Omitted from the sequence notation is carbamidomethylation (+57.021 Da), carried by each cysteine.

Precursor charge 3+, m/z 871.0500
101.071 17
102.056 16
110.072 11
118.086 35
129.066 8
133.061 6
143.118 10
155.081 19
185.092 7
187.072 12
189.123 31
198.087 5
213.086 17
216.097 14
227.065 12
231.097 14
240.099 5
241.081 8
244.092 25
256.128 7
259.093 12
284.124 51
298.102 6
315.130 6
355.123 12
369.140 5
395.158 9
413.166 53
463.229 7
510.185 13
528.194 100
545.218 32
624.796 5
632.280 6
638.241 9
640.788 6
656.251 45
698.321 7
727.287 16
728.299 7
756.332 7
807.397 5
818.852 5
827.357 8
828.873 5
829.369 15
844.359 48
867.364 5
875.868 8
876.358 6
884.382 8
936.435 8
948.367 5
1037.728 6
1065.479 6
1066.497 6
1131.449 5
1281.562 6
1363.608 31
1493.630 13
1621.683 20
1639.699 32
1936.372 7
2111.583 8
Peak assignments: imm(Q) = 101.071, imm(E) = 102.056, imm(H) = 110.072, y1 = 118.086, a2 = 185.092, y2 = 189.123, b2 = 213.086, int. PGE = 284.124, int. DQA = 315.130, int. PGEE = 413.166, b4 = 463.229, int. PGEED = 528.194, b11-17^2 = 632.280, b11^2 = 640.788, int. PGEEDQ = 656.251, b7 = 807.397, y8 = 844.359, b15-17^2 = 875.868, b15^2 = 884.382, b8 = 936.435, b9 = 1065.479, b12-18 = 1363.608, b13-17 = 1493.630, b14-18 = 1621.683, b14 = 1639.699
Peptide: DPIHKTDEETNTEEQPGEEDQAV [probable]
Modified residues: none; Elemental formula: C106H163N29O48; Calculated mass: 2610.1205 Da; Precursor mass error: +2.9 ppm; Matched intensity: 61%; Bond coverage: 10 of 22; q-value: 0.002; Residues whose order the peaks leave open: D1-P2, I3-H4, K5-D7, T10-N11, T12-E14, P16-Q21

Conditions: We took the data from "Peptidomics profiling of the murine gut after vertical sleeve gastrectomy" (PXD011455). Organism: Mus musculus. The study asks whether raised plasma GLP-1 and PYY after bariatric surgery come from changes in gut hormone production. Peptides were profiled in stomach, intestinal regions and pancreas of mice after vertical sleeve gastrectomy or sham surgery. The sample: extract: 80% acetonitrile supernatant, HLB solid phase extraction, reduced and alkylated peptides. Enzyme field: none; sample not digested. The mass spectrometer used for acquisition was Q Exactive.